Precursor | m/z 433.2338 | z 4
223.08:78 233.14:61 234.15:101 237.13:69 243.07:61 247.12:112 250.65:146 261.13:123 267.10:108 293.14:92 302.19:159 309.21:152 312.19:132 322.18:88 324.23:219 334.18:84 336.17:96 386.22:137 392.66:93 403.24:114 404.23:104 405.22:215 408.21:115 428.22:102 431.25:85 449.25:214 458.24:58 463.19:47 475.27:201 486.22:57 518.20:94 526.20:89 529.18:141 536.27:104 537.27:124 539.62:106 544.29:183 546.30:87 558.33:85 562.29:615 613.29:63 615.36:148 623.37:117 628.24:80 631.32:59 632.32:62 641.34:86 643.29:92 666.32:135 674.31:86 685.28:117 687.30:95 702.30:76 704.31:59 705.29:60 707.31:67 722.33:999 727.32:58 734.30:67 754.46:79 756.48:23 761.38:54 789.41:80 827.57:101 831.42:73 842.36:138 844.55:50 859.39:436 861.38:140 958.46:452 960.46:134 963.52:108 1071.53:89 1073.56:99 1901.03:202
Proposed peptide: PLHTPIIVHC(cam)SSGVGR
Estimated confidence: 99%
Other possibilities: none in contention
Formula: C75H124N24O21S; Explained intensity: 41%; Protein: Tyrosine-protein phosphatase non-receptor type 23 (PTPN23, Q9H3S7); Taxon: Homo sapiens; Observed mass: 1728.906 Da; Order not fixed by the main ion series: P1-T4, S12-R16
Annotation: 336.17 internal HTP, 431.25 b4-H2O, 449.25 b4, 458.24 y5-NH3, 475.27 y5, 536.27 y10++, 544.29 y6-H2O, 546.30 b5, 562.29 y6, 641.34 y12++, 704.31 y7-H2O, 705.29 y7-NH3, 722.33 y7, 754.46 b7-H2O, 842.36 y8-NH3, 859.39 y8, 958.46 y9, 1071.53 y10

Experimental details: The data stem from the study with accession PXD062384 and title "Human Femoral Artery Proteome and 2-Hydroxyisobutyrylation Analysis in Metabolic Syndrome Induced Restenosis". The sample originates from Homo sapiens. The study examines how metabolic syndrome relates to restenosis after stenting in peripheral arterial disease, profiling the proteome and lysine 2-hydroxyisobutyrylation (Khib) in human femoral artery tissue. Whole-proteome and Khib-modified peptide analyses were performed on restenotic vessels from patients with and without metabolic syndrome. Proteins were digested with trypsin. Which instrument? timsTOF Pro. Fragments with a clear isotope pattern were recalculated as singly charged ions.